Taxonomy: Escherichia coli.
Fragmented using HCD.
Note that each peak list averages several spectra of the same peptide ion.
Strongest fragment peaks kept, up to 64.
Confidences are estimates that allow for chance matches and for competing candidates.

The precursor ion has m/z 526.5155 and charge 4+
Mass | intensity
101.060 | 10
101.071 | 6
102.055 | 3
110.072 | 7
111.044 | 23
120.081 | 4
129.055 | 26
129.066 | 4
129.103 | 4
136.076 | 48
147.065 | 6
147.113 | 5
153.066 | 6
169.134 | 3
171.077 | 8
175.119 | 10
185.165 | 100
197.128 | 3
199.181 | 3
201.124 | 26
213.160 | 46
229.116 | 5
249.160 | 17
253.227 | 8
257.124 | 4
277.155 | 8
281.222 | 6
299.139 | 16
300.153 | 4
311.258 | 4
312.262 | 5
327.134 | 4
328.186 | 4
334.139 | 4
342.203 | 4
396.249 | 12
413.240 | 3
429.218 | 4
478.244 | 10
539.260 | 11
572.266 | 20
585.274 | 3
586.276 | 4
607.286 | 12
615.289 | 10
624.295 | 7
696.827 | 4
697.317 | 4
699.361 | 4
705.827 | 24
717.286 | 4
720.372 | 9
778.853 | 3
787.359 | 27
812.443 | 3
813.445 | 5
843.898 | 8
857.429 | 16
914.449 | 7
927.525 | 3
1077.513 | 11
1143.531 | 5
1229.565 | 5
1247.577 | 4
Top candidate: VLVLYYSM[Carbamidomethyl]YGHIETMAR
Confidence: almost certain
Competing matches: none close
Formula: C96H147N23O26S2 | Theoretical neutral mass: 2102.0329 Da | Matched intensity: 50% | Organism: Escherichia coli | Order taken from the database: V1-L2, V3-M8, T14-A16
Peaks accounted for: 175.119 = y1; 478.244 = y4; 607.286 = y5; 720.372 = y6; 857.429 = y7; 429.218 = y7++; 914.449 = y8; 1077.513 = y9; 539.260 = y9++; 213.160 = b2; 185.165 = a2; 249.160 = internal-LY-CO; 277.155 = internal-LY; 299.139 = internal-YY-CO; 327.134 = internal-YY; 102.055 = imm. E; 110.072 = imm. H; 136.076 = imm. Y